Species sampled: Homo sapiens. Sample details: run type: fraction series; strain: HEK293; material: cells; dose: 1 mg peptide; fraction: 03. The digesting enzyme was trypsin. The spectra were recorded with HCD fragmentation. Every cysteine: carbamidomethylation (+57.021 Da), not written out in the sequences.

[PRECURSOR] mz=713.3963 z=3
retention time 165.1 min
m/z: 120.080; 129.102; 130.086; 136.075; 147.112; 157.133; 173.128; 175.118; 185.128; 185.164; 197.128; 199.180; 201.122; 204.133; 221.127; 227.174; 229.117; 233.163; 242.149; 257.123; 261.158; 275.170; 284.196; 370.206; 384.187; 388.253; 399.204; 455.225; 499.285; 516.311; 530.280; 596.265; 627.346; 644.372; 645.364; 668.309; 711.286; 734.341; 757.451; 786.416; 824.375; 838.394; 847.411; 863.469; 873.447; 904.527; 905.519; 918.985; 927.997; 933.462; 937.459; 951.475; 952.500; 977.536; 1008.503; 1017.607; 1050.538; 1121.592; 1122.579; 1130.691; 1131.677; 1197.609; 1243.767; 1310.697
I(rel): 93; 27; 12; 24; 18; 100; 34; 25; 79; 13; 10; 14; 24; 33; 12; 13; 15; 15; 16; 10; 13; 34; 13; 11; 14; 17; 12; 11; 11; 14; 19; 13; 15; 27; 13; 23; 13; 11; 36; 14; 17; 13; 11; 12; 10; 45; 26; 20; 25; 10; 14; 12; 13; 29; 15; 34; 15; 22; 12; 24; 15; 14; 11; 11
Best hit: ALVQ[Deamidated]TEDHLLLFLQQLAGK - 0.99
Mods: deamidation on Q4
Calculated mass: 2137.1783 Da
Matched intensity: 66%
Cleavages seen: 14 of 18
From protein: ER membrane protein complex subunit 1 (EMC1, Q8N766)
Residues: 421-439
Protein's organism: Homo sapiens
Measured neutral mass: 2137.167 Da
Order not shown by the fragments: A1-L2, T5-H8
Assignments: 147.112: y(1); 204.133: y(2); 275.170: y(3); 388.253: y(4); 516.311: y(5); 644.372: y(6); 757.451: y(7); 904.527: y(8); 1017.607: y(9); 1130.691: y(10); 1243.767: y(11); 863.469: y(15)²⁺; 927.997: y(16)²⁺; 977.536: y(17)²⁺; 185.128: b(2); 284.196: b(3); 1008.503: b(9); 1121.592: b(10); 129.102: y(1)-H2O; 130.086: y(1)-NH3; 499.285: y(5)-NH3; 627.346: y(6)-NH3; 918.985: y(16)-H2O²⁺; 157.133: a(2); 199.180: int LL-CO; 201.122: int VQ[Deamidated]-CO; 227.174: int LL; 229.117: int VQ[Deamidated]; 233.163: int LF-CO; 242.149: int LQ; 257.123: int QQ; 261.158: int LF; 370.206: int LQQ; 120.080: imm F